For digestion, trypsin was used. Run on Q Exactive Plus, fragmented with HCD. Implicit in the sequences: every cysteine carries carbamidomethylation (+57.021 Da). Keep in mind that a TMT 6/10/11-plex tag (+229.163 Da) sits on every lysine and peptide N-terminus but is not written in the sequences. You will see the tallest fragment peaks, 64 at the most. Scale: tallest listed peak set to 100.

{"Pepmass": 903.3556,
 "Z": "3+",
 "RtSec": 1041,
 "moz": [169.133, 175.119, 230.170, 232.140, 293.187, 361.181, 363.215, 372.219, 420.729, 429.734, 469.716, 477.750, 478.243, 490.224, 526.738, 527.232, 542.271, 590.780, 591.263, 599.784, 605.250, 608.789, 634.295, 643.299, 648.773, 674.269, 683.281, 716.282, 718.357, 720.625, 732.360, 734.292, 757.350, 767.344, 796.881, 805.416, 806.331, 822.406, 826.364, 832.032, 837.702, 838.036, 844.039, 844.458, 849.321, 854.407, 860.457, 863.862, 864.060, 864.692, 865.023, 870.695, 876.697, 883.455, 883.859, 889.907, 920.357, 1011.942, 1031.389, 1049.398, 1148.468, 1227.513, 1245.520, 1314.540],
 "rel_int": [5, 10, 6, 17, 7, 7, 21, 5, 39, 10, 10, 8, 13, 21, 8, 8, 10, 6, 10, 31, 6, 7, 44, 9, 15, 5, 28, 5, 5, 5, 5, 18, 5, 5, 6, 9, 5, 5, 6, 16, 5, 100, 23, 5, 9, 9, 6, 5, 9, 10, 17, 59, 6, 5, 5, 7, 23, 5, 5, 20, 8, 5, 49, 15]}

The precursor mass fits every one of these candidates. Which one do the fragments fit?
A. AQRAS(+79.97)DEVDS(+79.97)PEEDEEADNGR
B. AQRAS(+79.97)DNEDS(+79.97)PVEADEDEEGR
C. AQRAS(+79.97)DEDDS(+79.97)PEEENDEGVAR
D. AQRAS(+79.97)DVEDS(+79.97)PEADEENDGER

AQRAS(+79.97)DNEDS(+79.97)PVEADEDEEGR (B).

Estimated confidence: 0.99
Assigned peaks: y1+ 175.119, y2+ 232.140, y3+ 361.181, y4+ 490.224, y5+ 605.250, y6+ 734.292, y7+ 849.321, y8+ 920.357, y9+ 1049.398, y10+ 1148.468, y11+ 1245.520, b3++ 293.187, b6++ 469.716, b7++ 526.738, b8++ 591.263, b9++ 648.773, y6-H2O+ 716.282, y9-H2O+ 1031.389, y11-H2O+ 1227.513, y12-H3PO4+ 1314.540, b5-H3PO4++ 363.215, b6-H3PO4++ 420.729, b7-H3PO4++ 477.750, b8-H3PO4++ 542.271, b9-H3PO4++ 599.784, b10-H3PO4++ 683.281, p-H3PO4+++ 870.695, intact tag 230.170